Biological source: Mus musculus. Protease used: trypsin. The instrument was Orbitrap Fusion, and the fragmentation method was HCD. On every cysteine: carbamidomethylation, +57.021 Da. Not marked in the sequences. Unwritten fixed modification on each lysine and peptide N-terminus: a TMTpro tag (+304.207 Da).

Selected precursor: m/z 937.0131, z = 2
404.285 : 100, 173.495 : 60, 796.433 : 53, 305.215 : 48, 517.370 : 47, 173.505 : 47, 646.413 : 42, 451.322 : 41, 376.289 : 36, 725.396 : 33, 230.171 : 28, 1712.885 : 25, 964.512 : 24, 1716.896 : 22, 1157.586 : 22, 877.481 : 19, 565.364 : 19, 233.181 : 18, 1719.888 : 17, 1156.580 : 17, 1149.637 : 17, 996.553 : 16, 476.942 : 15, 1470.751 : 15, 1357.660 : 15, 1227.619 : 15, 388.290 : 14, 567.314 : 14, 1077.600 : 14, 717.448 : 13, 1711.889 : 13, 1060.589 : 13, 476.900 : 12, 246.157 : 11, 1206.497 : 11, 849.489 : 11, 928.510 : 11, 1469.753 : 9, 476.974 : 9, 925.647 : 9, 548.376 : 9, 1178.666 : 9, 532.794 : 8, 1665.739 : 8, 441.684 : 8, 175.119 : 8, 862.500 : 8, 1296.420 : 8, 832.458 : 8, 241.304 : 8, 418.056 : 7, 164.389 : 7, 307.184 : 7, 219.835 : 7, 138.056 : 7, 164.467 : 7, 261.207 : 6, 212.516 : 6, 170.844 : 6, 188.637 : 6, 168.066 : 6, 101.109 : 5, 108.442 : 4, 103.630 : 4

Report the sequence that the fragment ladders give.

The precursor m/z of 937.0131 at charge 2+ translates to a neutral mass of 1872.012 Da.

y fragments, read from the C-terminus, starting with one water and one proton (19.018):
y1 451.322: +432.304 = K(+304.21)
y2 565.364: +114.042 = N
y3 725.396: +160.032 = C(+57.02)
y4 796.433: +71.037 = A
y6 996.553: +200.120 = a gap that could be L/I + S, or T + V
y7 1156.580: +160.027 = C(+57.02)
y8 1227.619: +71.039 = A
y10 1469.753: +242.134 = a gap that could be E + L/I
From the end of the y ladder to the whole peptide (MH+): 403.27 = V with the terminal +304.21

Beginning at a proton (1.007), read the b ions from the N-terminus:
b1 404.285: +403.278 = V with the terminal +304.21
b2 517.370: +113.085 = L/I
b3 646.413: +129.043 = E
b4 717.448: +71.035 = A
b5 877.481: +160.033 = C(+57.02)
b6 964.512: +87.031 = S
b7 1077.600: +113.088 = L/I

Assigned peptide VLEACSIACNK, theoretical mass 1872.009 Da. The masses do not tell L from I, so that choice is not read from the ladders.

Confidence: very high, 99%
Peak annotations: 305.215 is tag ion, 376.289 is a1, 404.285 is b1, 451.322 is y1, 517.370 is b2, 565.364 is y2, 646.413 is b3, 717.448 is b4, 725.396 is y3, 796.433 is y4, 849.489 is a5, 877.481 is b5, 928.510 is p-NH3++, 964.512 is b6, 996.553 is y6, 1077.600 is b7, 1156.580 is y7, 1157.586 is y7 isotope, 1227.619 is y8, 1469.753 is y10, 1470.751 is y10 isotope